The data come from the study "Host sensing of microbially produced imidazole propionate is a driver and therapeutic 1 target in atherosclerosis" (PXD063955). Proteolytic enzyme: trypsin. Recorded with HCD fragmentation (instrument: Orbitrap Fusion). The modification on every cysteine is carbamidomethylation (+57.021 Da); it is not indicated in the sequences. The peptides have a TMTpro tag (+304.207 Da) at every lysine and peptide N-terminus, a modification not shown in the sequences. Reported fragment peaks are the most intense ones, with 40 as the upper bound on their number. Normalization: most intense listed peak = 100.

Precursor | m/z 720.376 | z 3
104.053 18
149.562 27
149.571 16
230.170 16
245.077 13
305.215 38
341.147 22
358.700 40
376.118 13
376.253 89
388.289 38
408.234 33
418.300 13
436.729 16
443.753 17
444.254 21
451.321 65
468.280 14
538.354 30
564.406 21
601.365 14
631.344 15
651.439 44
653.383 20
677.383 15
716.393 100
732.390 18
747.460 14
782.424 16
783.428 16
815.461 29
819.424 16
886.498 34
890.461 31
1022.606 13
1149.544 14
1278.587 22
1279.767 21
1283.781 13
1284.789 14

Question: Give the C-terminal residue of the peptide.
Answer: It is lysine (K).

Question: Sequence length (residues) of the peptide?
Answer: Residue count: 14.

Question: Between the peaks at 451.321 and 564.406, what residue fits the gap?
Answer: The gap comes to 113.085. The residue that fits is leucine or isoleucine (L/I), residue mass 113.084.

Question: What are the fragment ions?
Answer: 451.32 is y(1) +K | 564.41 is y(2) +L | 651.44 is y(3) +S | 468.28 is b(1) +Y | 631.34 is b(2) +Y | 732.39 is b(3) +T | 819.42 is b(4) +S | 890.46 is b(5) +A | 1149.54 is b(8) +SGD | 1278.59 is b(9) +E | 376.12 is int. DEM | 104.05 is imm(M) | 305.22 is intact tag

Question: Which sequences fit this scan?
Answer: YYTSASGDEMVSLK (almost certain)
Likely also present: APQDVAMEDLEDKS [z=3] - 538.35 is y(2) | 601.37 is b(3) | 653.38 is y(3) | 716.39 is b(4) | 782.42 is y(4) | 815.46 is b(5) | 886.50 is b(6)